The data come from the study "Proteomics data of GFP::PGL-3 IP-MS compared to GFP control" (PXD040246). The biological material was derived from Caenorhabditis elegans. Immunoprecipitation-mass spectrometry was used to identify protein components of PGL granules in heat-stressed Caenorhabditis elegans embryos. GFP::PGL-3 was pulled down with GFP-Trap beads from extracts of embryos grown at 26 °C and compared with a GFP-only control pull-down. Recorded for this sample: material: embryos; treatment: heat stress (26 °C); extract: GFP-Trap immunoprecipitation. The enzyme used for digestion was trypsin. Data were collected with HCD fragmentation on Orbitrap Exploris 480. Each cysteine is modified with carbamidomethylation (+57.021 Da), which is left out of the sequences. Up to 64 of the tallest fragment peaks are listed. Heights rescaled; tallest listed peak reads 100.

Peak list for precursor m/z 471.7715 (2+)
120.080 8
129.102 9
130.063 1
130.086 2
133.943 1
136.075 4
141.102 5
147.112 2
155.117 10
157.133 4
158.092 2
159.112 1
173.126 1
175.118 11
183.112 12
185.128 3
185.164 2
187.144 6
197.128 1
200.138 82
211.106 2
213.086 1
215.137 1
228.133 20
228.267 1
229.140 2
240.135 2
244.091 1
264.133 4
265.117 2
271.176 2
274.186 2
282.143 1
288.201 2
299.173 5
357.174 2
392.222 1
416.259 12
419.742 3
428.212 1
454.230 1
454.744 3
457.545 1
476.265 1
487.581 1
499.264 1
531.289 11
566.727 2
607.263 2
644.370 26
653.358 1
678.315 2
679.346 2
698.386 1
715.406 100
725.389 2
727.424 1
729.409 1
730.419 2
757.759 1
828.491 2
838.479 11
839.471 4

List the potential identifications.
NIALDQLR
Estimated probability: 0.99
Not ruled out: none

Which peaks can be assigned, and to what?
{"175.118": "y1+", "288.201": "y2+", "416.259": "y3+", "531.289": "y4+", "644.370": "y5+", "715.406": "y6+", "828.491": "y7+", "228.133": "b2+", "299.173": "b3+", "158.092": "y1-NH3+", "698.386": "y6-NH3+", "211.106": "b2-NH3+", "282.143": "b3-NH3+", "200.138": "a2+", "271.176": "a3+", "157.133": "IA-CO internal", "185.128": "IA internal", "244.091": "DQ internal", "357.174": "LDQ internal", "428.212": "ALDQ internal"}

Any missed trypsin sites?
No site was missed.

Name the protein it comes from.
Poly [ADP-ribose] polymerase 1 (parp-1, Q9N4H4), residues 28 to 35.

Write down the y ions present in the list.
y1, y2, y3, y4, y5, y6 and y7.